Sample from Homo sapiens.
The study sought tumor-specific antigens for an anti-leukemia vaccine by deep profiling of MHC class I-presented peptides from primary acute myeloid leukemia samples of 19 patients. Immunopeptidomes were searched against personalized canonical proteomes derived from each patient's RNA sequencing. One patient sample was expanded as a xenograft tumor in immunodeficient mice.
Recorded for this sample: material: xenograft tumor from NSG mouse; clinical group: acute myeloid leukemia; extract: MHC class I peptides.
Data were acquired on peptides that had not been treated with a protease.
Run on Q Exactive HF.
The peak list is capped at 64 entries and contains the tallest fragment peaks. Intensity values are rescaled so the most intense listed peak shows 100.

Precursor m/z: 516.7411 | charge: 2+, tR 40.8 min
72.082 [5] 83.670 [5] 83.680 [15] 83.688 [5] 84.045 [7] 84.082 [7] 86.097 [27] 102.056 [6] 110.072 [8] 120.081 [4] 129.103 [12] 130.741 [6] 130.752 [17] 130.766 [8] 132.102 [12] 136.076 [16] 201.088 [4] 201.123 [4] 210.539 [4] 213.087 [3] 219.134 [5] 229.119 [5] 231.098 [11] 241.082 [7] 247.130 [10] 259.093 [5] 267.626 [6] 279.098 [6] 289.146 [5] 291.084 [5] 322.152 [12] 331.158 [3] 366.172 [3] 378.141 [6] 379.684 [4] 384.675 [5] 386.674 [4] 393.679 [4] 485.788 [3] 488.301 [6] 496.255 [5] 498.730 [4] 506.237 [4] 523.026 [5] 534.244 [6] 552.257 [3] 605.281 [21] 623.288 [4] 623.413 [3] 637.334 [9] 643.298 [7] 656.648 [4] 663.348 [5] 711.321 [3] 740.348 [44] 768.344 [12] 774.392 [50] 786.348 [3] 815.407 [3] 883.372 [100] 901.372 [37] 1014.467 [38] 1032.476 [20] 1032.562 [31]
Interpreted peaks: 132.102 y1 +L; 247.130 y2 +D; 637.334 y5 +RAY; 774.392 y6 +H; 259.093 b2 +EE; 552.257 b4 +HR; 623.288 b5 +A; 786.348 b6 +Y; 393.679 b6 2+; 901.372 b7 +D; 229.119 y2-H2O; 241.082 b2-H2O; 378.141 b3-H2O; 534.244 b4-H2O; 267.626 b4-H2O 2+; 605.281 b5-H2O; 768.344 b6-H2O; 384.675 b6-H2O 2+; 883.372 b7-H2O; 102.056 a1; 231.098 a2; 1032.476 p; 279.098 internal YD; 506.237 internal RAYD; 84.045 E-H2O immonium; 86.097 L/I immonium; 110.072 H immonium; 136.076 Y immonium
Plausible peptides: {"EEHRAYDL": "99%"}
Precursor error: +0.4 ppm; Share of listed intensity explained: 58%; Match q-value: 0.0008; Protein: DNA-binding protein Ikaros (IKZF1, Q13422); Protein positions: 430-437; Organism: Homo sapiens; Stretches of unproven order: none